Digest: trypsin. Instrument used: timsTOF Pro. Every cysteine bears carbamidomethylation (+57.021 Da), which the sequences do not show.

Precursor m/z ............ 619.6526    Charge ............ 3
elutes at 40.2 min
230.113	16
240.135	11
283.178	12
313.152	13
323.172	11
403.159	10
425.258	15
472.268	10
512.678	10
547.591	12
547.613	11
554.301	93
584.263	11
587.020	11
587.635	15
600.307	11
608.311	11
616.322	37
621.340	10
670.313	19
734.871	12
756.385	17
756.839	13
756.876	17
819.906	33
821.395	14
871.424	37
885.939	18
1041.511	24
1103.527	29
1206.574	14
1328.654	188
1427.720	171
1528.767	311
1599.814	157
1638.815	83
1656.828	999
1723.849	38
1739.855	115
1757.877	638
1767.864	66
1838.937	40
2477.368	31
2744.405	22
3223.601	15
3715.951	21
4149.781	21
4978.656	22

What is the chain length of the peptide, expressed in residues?
16 residues.

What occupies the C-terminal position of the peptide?
R = arginine.

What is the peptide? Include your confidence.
{"VTGATVMRPFQDEIHR": "confident, 99%"}

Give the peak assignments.
ion	m/z
TGA internal	230.113
b3-18	240.135
y3	425.258
y4	554.301
y14-18(2+)	819.906
y8	1041.511
y10	1328.654
y11	1427.720
y12	1528.767
y13	1599.814
y14-18	1638.815
y14	1656.828
y15-18	1739.855
y15	1757.877

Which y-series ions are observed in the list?
y3, y4, y8, y10, y11, y12, y13, y14 and y15.

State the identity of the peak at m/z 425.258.
m/z 425.258 represents y3, namely the last 3 residues (IHR), charge 1+.

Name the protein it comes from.
Sperm-associated antigen 17 (OXD698_LOCUS2247, A0A818ICS9, Adineta steineri), residues 1589 to 1604; the same sequence is also encoded elsewhere (other genes: 6).